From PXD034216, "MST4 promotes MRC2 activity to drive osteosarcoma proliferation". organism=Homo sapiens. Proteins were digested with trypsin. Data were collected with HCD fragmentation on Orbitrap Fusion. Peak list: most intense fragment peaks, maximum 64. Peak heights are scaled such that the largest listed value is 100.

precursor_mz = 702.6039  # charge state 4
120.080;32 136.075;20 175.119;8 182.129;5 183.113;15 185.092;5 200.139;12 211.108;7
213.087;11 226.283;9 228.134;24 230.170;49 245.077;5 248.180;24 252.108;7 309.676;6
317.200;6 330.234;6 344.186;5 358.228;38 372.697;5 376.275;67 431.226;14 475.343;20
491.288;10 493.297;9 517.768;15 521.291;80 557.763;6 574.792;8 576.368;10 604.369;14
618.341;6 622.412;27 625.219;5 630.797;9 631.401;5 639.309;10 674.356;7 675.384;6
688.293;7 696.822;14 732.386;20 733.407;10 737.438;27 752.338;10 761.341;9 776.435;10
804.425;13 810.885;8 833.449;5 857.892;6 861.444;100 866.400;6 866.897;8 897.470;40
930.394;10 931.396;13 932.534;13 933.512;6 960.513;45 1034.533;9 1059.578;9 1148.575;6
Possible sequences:
- [TMT6plex]-QYPWGVVQVEN[Deamidated]ENHC[Carbamidomethyl]DFVK[TMT6plex] (95%)
Modifications: a TMT 6/10/11-plex tag on the N-terminus, deamidation on N11, carbamidomethylation on C15 and a TMT 6/10/11-plex tag on K19 | Precursor mass error: +2.7 ppm | Bonds covered: 18 of 18 | Precursor neutral mass: 2806.386 Da | Order taken from the database: none
Interpreted peaks: y1 at 376.275 | y2 at 475.343 | y3 at 622.412 | y4 at 737.438 | y5 at 897.470 | y6 at 1034.533 | y6²⁺ at 517.768 | y7 at 1148.575 | y7²⁺ at 574.792 | y8²⁺ at 639.309 | y9²⁺ at 696.822 | y10²⁺ at 761.341 | y11²⁺ at 810.885 | b1 at 358.228 | b2 at 521.291 | b3 at 618.341 | b4 at 804.425 | b5 at 861.444 | b6 at 960.513 | b7 at 1059.578 | y8-NH3²⁺ at 630.797 | y10-H2O²⁺ at 752.338 | y12-NH3²⁺ at 866.400 | a1 at 330.234 | a2 at 493.297 | a5 at 833.449 | int. VQ-CO at 200.139 | int. VQ at 228.134 | int. EN[Deamidated] at 245.077 | int. NH at 252.108 | Imm-F at 120.080 | Imm-Y at 136.075 | intact tag at 230.170 | y12-NH3²⁺ M+1 at 866.897